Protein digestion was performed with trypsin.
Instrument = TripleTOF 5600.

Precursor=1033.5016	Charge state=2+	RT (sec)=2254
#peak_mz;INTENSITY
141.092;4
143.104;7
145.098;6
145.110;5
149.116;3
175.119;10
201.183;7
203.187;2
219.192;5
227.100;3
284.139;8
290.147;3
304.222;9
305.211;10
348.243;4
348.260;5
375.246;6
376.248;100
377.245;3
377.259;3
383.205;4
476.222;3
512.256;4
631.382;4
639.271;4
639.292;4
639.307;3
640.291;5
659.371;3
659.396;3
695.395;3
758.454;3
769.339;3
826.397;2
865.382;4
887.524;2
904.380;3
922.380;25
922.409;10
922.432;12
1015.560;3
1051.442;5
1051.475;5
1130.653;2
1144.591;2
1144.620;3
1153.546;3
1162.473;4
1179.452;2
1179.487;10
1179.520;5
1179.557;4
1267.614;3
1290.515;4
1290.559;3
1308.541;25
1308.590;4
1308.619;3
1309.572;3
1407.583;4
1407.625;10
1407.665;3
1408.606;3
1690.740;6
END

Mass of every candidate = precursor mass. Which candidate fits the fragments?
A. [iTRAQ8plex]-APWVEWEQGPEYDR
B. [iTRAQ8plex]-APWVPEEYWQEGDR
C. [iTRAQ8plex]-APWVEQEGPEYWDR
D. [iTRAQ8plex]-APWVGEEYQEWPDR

Candidate C. Ion types: b and y; matched: 9 for A, 8 for B, 16 for C and 8 for D.

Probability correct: 99%
Labelled peaks: [(175.12, "y1"), (290.15, "y2"), (476.22, "y3"), (639.29, "y4"), (865.38, "y6"), (922.41, "y7"), (1051.44, "y8"), (1179.52, "y9"), (1308.54, "y10"), (1407.63, "y11"), (1690.74, "y13"), (376.25, "b1"), (659.37, "b3"), (758.45, "b4"), (1015.56, "b6"), (1144.59, "b7"), (904.38, "y7-H2O"), (1162.47, "y9-NH3"), (1290.56, "y10-H2O"), (348.26, "a1"), (631.38, "a3"), (227.10, "PE internal"), (284.14, "PW internal"), (383.21, "PWV internal"), (305.21, "cleaved tag")]